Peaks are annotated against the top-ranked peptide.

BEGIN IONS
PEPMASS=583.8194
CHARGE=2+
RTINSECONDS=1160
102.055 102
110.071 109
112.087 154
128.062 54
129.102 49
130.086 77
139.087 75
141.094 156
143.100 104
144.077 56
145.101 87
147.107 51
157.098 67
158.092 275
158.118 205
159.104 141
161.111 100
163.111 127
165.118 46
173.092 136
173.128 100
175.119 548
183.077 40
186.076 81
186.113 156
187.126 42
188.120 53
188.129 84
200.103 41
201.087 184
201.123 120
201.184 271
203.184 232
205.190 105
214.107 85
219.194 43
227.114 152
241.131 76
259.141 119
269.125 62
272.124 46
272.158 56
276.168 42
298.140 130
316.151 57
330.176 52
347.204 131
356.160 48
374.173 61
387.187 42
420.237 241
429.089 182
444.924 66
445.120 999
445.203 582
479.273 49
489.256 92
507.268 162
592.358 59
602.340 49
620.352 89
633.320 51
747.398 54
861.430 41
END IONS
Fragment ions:
  175.119 y1 +R
  276.168 y2 +T
  347.204 y3 +A
  747.398 y7
  420.237 b1 +[iTRAQ8plex]-D
  507.268 b2 +S
  620.352 b3 +L
  158.092 y1-NH3
  259.141 y2-NH3
  330.176 y3-NH3
  489.256 b2-H2O
  602.340 b3-H2O
  479.273 a2
  592.358 a3
  272.124 internal-AEA
  272.158 internal-SLA
  102.055 imm E
  112.087 imm R-NH3
Best match: [iTRAQ8plex]-DSLAEATR, 0.99
Mods: an iTRAQ 8-plex tag on the N-terminus
Molecular formula: C41[13C]7H83N14[15N]O18
Error: -0.3 ppm
Backbone bonds with an ion: 6 of 7
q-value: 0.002
From protein: Rho family-interacting cell polarization regulator 1 (Ripor1, Q4FZU8)
Residues: 175-182
Precursor neutral mass: 1165.624 Da
Order not fixed by the main ion series: A4-E5

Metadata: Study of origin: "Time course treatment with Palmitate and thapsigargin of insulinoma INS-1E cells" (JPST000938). Species: Rattus rattus. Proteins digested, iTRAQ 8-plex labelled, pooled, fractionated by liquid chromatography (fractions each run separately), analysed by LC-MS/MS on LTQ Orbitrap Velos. Sample conditions: material: INS-1E insulinoma cells; strain: INS-1E. The proteins had been digested by trypsin. The measurements used LTQ Orbitrap Velos as the mass spectrometer and HCD for fragmentation.